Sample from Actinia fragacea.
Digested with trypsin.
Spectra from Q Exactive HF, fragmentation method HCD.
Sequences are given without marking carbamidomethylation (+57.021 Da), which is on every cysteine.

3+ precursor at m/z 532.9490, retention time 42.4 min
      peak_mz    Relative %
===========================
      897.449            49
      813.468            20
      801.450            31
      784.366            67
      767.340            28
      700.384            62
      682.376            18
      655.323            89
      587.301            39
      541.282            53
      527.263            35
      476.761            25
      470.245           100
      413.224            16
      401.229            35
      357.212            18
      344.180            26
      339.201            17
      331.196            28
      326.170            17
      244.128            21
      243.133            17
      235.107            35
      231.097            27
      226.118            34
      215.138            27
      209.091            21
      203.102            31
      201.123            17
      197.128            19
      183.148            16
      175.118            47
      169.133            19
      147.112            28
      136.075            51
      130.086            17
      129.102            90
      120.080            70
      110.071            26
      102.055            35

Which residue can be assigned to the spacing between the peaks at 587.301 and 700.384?
The peaks are 113.083 apart, matching leucine or isoleucine (L/I) with residue mass 113.084.

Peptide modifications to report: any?
The answer is no.

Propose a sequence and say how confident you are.
DKLTEILENAGTHR
Reliability: high, 99%

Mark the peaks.
- y1+, 175.118
- y3+, 413.224
- y4+, 470.245
- y5+, 541.282
- y6+, 655.323
- y7+, 784.366
- y8+, 897.449
- b2+, 244.128
- b3+, 357.212
- b5+, 587.301
- b6+, 700.384
- b7+, 813.468
- y7-NH3+, 767.340
- b2-H2O+, 226.118
- b3-H2O+, 339.201
- b6-H2O+, 682.376
- internal LT-H2O, 197.128
- internal TE-CO, 203.102
- internal LT, 215.138
- internal TE, 231.097
- internal EI, 243.133
- internal LTE-H2O, 326.170
- internal LTE, 344.180
- Imm-E, 102.055
- Imm-H, 110.071

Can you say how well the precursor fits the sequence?
That is an error of -1.0 ppm, since the calculated m/z is 532.9495.

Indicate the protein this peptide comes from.
RNA helicase (LOC116298175, A0A6P8I1J2, Actinia tenebrosa), residues 553 to 566.

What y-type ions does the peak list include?
y1, y3, y4, y5, y6, y7 and y8.